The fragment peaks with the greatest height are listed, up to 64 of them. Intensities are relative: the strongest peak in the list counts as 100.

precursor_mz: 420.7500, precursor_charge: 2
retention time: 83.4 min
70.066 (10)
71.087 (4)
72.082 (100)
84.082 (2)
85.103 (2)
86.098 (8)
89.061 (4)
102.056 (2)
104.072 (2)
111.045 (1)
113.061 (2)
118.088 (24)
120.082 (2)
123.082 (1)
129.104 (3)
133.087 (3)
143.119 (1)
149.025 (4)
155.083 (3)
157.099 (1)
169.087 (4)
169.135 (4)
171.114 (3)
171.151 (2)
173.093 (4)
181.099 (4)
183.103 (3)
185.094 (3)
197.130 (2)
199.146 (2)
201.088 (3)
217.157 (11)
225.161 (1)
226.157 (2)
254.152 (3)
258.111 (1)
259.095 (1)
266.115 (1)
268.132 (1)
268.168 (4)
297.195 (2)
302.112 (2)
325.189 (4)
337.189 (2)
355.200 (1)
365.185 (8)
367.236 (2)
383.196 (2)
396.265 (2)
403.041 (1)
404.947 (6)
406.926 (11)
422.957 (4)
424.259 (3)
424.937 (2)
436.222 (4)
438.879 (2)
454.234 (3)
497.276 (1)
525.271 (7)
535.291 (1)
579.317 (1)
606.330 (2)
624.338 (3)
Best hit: AEGPVAVVV
Probability correct: 99%
Precursor error: +12.1 ppm | Intensity explained: 65% | Backbone bonds with an ion: 6 of 8 | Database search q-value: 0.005 | Protein: E3 ubiquitin-protein ligase ZNF598 (ZNF598, Q86UK7) | Protein's organism: Homo sapiens | Order not fixed by the main ion series: A1-E2, P4-V5
Assigned peaks: imm(P) 70.066; imm(V) 72.082; imm(E) 102.056; y_1 118.088; int. VA-28 143.119; int. GP 155.083; int. PV-28 169.135; int. VA 171.114; a_2 173.093; int. PV 197.130; y_2-18 199.146; b_2 201.088; y_2 217.157; int. GPV 254.152; b_3 258.111; int. PVA 268.168; int. GPVA 325.189; int. PVAV 367.236; int. EGPV 383.196; b_5-18 436.222; b_5 454.234; a_6 497.276; b_6 525.271; b_7-18 606.330; b_7 624.338

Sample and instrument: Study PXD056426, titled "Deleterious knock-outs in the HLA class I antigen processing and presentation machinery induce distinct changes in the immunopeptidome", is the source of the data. The sample was taken from Homo sapiens. Sample conditions: strain: HAP1; material: cultured cells; extract: HLA class I immunopeptides (W6/32 immunoprecipitation). Data were acquired on peptides that had not been treated with a protease. Spectra were recorded on Q Exactive HF using HCD fragmentation.